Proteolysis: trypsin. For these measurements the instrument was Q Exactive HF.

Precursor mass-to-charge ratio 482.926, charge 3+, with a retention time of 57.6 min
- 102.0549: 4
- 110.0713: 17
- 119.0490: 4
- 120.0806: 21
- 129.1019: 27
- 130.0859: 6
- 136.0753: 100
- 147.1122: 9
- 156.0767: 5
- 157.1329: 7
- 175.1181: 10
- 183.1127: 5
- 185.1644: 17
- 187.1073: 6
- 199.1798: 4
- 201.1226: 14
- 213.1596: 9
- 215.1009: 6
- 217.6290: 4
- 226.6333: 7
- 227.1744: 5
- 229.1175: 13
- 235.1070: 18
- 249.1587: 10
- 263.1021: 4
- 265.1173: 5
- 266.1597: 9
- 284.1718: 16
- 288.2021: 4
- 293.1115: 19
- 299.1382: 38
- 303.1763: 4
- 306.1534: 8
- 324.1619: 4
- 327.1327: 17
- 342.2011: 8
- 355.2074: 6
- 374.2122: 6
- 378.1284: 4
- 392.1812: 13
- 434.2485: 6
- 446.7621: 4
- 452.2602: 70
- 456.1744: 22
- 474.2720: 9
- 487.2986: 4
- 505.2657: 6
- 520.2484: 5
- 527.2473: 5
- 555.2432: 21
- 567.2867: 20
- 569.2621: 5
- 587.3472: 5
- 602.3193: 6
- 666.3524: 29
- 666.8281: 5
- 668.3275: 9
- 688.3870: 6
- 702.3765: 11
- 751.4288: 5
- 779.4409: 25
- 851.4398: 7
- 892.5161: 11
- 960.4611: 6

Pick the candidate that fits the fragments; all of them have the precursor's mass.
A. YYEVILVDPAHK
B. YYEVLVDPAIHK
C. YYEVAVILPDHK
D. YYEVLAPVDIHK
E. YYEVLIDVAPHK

Answer: A
b and y ions with a match: 14 for A, 9 for B, 7 for C, 9 for D and 12 for E.

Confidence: very strong, 99%
Peaks accounted for: 136.08 immonium Y, 452.26 y4, 299.14 a2, 666.35 y6, 129.10 y1-H2O, 779.44 y7, 456.17 b3, 555.24 b4, 567.29 y5, 293.11 internal YE, 185.16 internal VI-CO, 110.07 immonium H, 327.13 b2, 284.17 y2, 201.12 internal EV-CO, 392.18 internal YEV, 229.12 internal EV, 892.52 y8, 147.11 y1, 266.16 y2-H2O, 668.33 b5, 213.16 internal VI, 342.20 internal EVI, 306.15 internal PAH, 226.63 y4 2+, 215.10 internal VD, 187.11 internal VD-CO, 374.21 y10 3+, 505.27 internal YEVI, 130.09 y1-NH3, 355.21 y3, 434.25 y4-H2O, 527.25 a4, 265.12 internal YE-CO, 227.17 internal IL, 199.18 internal IL-CO, 102.05 immonium E, 446.76 y8 2+, 487.30 y9-H2O 2+